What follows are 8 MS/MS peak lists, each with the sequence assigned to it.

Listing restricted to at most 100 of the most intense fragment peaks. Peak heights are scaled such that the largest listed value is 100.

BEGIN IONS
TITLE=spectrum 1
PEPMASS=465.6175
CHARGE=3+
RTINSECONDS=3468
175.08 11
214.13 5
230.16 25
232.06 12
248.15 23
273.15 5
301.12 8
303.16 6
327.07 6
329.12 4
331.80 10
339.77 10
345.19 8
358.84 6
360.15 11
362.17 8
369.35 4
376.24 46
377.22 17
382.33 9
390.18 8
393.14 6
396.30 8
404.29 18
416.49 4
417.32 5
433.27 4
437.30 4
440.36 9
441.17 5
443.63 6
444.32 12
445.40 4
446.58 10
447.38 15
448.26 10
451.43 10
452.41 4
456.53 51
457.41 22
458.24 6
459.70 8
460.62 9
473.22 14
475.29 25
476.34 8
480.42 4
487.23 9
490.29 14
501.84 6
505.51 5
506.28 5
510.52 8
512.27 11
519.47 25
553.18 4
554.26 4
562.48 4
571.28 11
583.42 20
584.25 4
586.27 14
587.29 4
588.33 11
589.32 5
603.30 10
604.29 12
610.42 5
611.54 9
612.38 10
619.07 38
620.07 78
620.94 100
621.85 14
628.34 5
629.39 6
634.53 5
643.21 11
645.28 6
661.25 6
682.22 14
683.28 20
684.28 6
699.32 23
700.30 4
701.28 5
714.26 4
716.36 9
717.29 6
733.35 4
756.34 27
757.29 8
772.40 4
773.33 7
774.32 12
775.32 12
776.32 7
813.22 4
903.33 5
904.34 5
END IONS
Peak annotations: 376.24 = y1 +K[TMT6plex], 475.29 = y2 +V, 588.33 = y3 +L, 345.19 = b1 +[TMT6plex]-D, 339.77 = b4 2+ +HVP, 404.29 = b5 2+ +E, 476.34 = y2 isotope, 589.32 = y3 isotope
Candidate sequences:
* [TMT6plex]-DHVPELVK[TMT6plex] (fairly high)
Modified residues: a TMT 6/10/11-plex tag on the N-terminus and a TMT 6/10/11-plex tag on K8 | Matched intensity: 11%

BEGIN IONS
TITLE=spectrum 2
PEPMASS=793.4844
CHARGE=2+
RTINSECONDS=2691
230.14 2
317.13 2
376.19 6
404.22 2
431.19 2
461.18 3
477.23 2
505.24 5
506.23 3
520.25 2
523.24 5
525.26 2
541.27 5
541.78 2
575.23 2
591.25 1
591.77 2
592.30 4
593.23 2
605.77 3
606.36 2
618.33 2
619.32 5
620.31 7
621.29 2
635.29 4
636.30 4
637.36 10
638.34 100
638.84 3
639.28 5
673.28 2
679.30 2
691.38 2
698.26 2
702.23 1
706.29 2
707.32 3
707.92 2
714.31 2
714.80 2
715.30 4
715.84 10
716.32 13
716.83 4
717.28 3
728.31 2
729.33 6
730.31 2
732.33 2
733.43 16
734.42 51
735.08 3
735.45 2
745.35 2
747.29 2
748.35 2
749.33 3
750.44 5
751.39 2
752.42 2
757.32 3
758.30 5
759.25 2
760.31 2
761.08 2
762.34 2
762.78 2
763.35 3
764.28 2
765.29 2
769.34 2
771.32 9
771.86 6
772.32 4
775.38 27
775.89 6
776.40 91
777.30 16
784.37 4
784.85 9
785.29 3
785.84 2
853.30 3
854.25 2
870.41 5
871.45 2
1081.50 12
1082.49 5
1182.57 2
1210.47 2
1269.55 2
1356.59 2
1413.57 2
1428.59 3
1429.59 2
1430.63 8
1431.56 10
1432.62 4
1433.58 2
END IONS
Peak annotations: 733.43 = y2 +K[TMT6plex]K[TMT6plex], 870.41 = y3 +H, 1081.50 = y5 +PN, 541.27 = y5 2+, 635.29 = y7 2+ +ST, 317.13 = b1 +[TMT6plex]-S, 505.24 = b3 +ST, 716.32 = b5 +PN, 853.30 = b6 +H, 477.23 = a3, 784.37 = prec-H2O 2+, 854.25 = b6 isotope, 871.45 = y3 isotope, 1082.49 = y5 isotope
Candidate sequences:
* [TMT6plex]-SSTPNHK[TMT6plex]K[TMT6plex] (fairly high)
Modified residues: a TMT 6/10/11-plex tag on the N-terminus, a TMT 6/10/11-plex tag on K7 and a TMT 6/10/11-plex tag on K8 | Matched intensity: 13%

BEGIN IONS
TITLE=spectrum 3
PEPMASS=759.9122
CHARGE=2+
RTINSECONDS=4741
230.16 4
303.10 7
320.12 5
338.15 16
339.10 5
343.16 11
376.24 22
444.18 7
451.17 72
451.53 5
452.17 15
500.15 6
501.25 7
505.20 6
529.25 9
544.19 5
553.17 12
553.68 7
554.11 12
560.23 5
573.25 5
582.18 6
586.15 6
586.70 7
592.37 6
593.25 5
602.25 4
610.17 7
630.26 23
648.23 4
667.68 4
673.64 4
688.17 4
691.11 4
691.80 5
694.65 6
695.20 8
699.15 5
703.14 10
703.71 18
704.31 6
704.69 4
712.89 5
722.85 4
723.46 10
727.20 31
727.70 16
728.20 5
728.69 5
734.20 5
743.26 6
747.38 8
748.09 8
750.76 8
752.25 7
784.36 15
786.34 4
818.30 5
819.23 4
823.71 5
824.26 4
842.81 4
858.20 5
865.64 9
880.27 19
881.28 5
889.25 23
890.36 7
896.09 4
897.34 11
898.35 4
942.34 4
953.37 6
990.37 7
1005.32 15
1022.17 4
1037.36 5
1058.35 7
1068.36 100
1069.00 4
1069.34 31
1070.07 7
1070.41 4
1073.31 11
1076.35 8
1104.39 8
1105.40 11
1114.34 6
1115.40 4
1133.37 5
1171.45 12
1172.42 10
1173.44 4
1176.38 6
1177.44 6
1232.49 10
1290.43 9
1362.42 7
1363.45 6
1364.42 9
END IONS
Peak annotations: 451.17 = y3 +YRL, 695.20 = y5 +ED, 889.25 = y7 +PP, 990.37 = y8 +T, 1176.38 = y9 +W, 343.16 = b1 +[TMT6plex]-L, 529.25 = b2 +W, 630.26 = b3 +T, 727.20 = b4 +P, 824.26 = b5 +P, 953.37 = b6 +E, 1068.36 = b7 +D, 501.25 = a2, 602.25 = a3, 750.76 = prec-H2O 2+, 890.36 = y7 isotope
Candidate sequences:
* [TMT6plex]-LWTPPEDYRL (high)
Modified residues: a TMT 6/10/11-plex tag on the N-terminus | Matched intensity: 34% | Organism: Homo sapiens

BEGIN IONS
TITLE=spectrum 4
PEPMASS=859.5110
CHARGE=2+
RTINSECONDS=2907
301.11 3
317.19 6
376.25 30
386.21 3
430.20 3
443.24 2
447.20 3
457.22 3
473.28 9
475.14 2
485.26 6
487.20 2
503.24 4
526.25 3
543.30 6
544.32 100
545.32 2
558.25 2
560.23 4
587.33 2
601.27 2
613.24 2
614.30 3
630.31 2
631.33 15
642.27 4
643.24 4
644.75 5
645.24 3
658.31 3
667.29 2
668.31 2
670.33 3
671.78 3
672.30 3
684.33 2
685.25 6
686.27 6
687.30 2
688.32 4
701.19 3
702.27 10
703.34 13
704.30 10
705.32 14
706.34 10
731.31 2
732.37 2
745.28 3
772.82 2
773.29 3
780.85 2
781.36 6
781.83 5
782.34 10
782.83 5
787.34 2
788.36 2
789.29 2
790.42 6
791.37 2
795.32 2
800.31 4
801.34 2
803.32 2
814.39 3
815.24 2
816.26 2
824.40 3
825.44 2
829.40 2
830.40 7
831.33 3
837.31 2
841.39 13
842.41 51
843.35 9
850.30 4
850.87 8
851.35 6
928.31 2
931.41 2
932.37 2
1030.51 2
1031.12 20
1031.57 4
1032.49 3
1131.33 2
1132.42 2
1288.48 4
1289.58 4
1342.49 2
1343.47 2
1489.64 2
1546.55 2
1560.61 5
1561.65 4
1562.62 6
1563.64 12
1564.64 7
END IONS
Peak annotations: 376.25 = y1 +K[TMT6plex], 790.42 = y3 +GK[TMT6plex], 301.11 = b1 +[TMT6plex]-A, 430.20 = b2 +E, 686.27 = b5 +GAQ, 800.31 = b6 +N, 782.34 = b6-H2O, 658.31 = a5, 687.30 = b5 isotope, 791.37 = y3 isotope, 801.34 = b6 isotope
Candidate sequences:
* [TMT6plex]-AEGAQNQGK[TMT6plex]K[TMT6plex] (fairly high)
Modified residues: a TMT 6/10/11-plex tag on the N-terminus, a TMT 6/10/11-plex tag on K9 and a TMT 6/10/11-plex tag on K10 | Matched intensity: 12%

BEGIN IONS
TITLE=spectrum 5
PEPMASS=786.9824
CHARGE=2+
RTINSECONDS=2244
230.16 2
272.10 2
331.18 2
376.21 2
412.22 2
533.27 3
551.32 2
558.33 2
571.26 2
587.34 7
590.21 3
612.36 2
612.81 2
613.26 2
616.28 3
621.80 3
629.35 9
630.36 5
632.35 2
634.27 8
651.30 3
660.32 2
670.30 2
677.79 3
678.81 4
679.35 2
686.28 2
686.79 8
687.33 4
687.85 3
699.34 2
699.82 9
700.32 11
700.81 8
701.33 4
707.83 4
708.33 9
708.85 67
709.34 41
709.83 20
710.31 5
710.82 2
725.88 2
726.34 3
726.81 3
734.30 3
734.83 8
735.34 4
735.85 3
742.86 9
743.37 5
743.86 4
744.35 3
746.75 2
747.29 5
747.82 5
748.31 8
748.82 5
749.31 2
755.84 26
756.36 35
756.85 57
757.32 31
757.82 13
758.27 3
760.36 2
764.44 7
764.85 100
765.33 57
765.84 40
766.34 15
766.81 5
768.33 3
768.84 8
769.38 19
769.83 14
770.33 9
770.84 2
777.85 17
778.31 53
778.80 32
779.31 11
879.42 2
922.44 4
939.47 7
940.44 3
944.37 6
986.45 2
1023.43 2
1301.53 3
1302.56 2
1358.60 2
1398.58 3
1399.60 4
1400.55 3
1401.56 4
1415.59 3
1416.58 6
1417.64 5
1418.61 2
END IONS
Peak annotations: 272.10 = y2 +PR, 629.35 = y3 +K[TMT6plex], 939.47 = y6 +PGR, 331.18 = b1 +[TMT6plex]-T, 533.27 = b3 +TT, 634.27 = b4 +T, 700.32 = b9 2+, 612.36 = y3-NH3, 616.28 = b4-H2O, 778.31 = prec-H2O 2+, 778.80 = prec-NH3 2+, 630.36 = y3 isotope, 940.44 = y6 isotope
Candidate sequences:
* [TMT6plex]-TTTTPGRK[TMT6plex]PR (fairly high)
Modified residues: a TMT 6/10/11-plex tag on the N-terminus and a TMT 6/10/11-plex tag on K8 | Matched intensity: 14%

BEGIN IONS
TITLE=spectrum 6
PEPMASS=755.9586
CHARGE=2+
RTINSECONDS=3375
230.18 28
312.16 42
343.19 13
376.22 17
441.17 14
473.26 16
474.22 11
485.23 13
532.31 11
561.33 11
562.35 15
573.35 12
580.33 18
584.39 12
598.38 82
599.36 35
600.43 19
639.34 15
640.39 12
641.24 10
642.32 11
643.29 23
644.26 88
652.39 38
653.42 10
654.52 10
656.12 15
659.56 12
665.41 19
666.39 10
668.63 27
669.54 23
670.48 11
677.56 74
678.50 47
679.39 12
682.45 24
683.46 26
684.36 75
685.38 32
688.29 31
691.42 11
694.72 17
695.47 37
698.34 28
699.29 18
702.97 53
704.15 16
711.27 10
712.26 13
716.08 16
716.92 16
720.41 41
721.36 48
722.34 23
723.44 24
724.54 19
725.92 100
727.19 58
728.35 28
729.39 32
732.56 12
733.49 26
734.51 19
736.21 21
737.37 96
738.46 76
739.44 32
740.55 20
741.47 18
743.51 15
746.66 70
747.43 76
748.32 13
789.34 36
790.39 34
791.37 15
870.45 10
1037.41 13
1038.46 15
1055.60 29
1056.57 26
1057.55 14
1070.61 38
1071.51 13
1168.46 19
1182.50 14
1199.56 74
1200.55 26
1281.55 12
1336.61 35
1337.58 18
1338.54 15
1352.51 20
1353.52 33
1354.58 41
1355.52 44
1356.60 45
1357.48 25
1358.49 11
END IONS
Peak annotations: 312.16 = y2 +HR, 441.17 = y3 +E, 1055.60 = y6 +QK[TMT6plex]E, 1168.46 = y7 +L, 343.19 = b1 +[TMT6plex]-L, 584.39 = b3 +LQ, 1070.61 = b5 +K[TMT6plex]E, 1199.56 = b6 +E, 1336.61 = b7 +H, 1037.41 = y6-H2O, 1038.46 = y6-NH3, 746.66 = prec-H2O 2+, 1071.51 = b5 isotope, 1200.55 = b6 isotope, 1337.58 = b7 isotope
Candidate sequences:
* [TMT6plex]-LLQK[TMT6plex]EEHR (fairly high)
Modified residues: a TMT 6/10/11-plex tag on the N-terminus and a TMT 6/10/11-plex tag on K4 | Matched intensity: 15%

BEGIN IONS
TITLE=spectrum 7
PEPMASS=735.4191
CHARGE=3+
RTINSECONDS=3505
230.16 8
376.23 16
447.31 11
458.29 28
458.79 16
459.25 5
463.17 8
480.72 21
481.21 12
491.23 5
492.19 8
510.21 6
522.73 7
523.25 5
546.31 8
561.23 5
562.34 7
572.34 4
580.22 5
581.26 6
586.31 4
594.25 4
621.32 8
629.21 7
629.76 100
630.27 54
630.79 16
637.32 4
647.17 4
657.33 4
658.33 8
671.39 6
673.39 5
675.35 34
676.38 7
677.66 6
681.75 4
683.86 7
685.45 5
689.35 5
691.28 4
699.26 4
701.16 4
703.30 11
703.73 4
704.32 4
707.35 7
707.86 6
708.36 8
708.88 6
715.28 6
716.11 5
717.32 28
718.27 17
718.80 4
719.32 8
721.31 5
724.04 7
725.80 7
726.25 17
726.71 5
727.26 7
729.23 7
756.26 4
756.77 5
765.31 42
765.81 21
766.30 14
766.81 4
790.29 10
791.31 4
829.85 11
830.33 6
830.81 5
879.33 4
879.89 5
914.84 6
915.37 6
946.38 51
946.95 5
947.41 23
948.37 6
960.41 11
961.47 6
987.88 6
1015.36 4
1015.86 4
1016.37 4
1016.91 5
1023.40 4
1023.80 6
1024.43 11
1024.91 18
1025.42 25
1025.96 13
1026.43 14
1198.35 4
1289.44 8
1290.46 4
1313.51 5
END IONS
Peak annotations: 376.23 = y1 +K[TMT6plex], 447.31 = y2 +A, 546.31 = y3 +V, 675.35 = y4 +E, 790.29 = y5 +D, 946.38 = y7 +GV, 1289.44 = y10 +EVD, 703.30 = y11 2+ +D, 458.29 = b4 2+, 629.76 = b7 2+ +EVD, 708.36 = b9 2+ +GV, 765.31 = b10 2+ +D, 829.85 = b11 2+ +E, 657.33 = y4-H2O, 676.38 = y4 isotope, 791.31 = y5 isotope, 1290.46 = y10 isotope
Candidate sequences:
* [TMT6plex]-RK[TMT6plex]GDEVDGVDEVAK[TMT6plex] (high)
Modified residues: a TMT 6/10/11-plex tag on the N-terminus, a TMT 6/10/11-plex tag on K2 and a TMT 6/10/11-plex tag on K14 | Matched intensity: 34% | Organism: Homo sapiens

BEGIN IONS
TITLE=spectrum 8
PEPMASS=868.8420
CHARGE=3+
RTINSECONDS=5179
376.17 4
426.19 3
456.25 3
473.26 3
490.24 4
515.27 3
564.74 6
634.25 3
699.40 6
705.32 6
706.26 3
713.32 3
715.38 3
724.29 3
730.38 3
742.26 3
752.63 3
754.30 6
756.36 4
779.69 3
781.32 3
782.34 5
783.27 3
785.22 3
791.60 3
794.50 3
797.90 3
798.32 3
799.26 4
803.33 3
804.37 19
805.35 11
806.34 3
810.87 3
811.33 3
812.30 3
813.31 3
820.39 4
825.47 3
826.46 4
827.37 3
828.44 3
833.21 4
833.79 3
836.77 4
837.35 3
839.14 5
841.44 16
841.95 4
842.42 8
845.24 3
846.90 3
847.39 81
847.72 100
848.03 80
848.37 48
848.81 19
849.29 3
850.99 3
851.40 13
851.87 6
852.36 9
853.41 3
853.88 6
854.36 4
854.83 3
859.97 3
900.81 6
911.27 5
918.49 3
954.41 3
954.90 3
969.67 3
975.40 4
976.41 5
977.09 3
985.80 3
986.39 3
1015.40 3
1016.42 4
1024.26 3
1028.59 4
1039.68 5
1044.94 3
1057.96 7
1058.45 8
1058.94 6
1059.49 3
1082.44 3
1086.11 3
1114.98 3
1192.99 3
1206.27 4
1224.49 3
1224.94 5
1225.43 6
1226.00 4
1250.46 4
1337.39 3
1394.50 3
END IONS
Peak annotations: 490.24 = y4, 847.72 = y5 +K[TMT6plex], 918.49 = y6 +A, 975.40 = y7 +G, 634.25 = b4, 705.32 = b5 +A, 804.37 = b6 +V, 1015.40 = b8 +PN, 1058.45 = b16 2+, 706.26 = b5 isotope, 805.35 = b6 isotope
Candidate sequences:
* [TMT6plex]-FGTVAVPNILLFQGAK[TMT6plex]PM[Oxidation]AR (fairly high)
Modified residues: a TMT 6/10/11-plex tag on the N-terminus, a TMT 6/10/11-plex tag on K16 and oxidation on M18 | Matched intensity: 23%

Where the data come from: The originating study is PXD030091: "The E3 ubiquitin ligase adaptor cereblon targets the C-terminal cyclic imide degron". The study's record names Homo sapiens and Bos taurus. S-trap cleanup and on-trap trypsin digestion (47 °C, 1 h); TMT isobaric labelling quenched with Tris; high-pH reversed-phase fractionation quenched with formic acid; LC-MS/MS on Orbitrap Fusion Lumos. Recorded for this sample: strain: MM.1S; material: cells. Peptides were generated by digestion with trypsin. Instrument = Orbitrap Fusion Lumos; fragmentation = CID. Expect fragment mass errors of up to 0.5 m/z.